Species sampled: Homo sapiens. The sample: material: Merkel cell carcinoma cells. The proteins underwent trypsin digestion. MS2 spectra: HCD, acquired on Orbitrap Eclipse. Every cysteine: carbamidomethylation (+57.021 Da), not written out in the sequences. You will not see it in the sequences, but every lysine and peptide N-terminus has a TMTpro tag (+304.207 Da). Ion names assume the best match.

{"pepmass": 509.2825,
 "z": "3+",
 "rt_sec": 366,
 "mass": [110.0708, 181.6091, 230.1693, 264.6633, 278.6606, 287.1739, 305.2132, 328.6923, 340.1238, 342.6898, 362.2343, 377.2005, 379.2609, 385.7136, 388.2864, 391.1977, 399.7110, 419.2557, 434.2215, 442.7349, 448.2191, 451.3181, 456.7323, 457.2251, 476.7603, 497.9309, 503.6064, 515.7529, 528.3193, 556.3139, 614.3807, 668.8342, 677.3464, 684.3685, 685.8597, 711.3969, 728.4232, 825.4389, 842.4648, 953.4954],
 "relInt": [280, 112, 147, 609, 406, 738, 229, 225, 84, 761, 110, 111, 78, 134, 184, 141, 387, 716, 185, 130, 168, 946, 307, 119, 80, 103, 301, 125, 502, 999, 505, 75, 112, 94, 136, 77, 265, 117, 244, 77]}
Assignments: 110.0708 immonium H; 278.6606 b3^2; 305.2132 cleaved tag; 342.6898 b4^2; 362.2343 b1; 391.1977 b5-17^2; 399.7110 b5^2; 419.2557 b2; 448.2191 b6-17^2; 451.3181 y1; 456.7323 b6^2; 503.6064 p-17^3; 528.3193 a3; 556.3139 b3; 614.3807 y2; 684.3685 b4; 711.3969 y3-17; 728.4232 y3; 825.4389 y4-17; 842.4648 y4; 953.4954 y5-17
Peptide call: GGHQNNYK (prob. 90%)
Modified residues: only the fixed ones
Formula: C54[13C]14H106N16[15N]4O19
Calculated mass: 1524.8294 Da
Matched intensity: 69%
Measured neutral mass: 1524.826 Da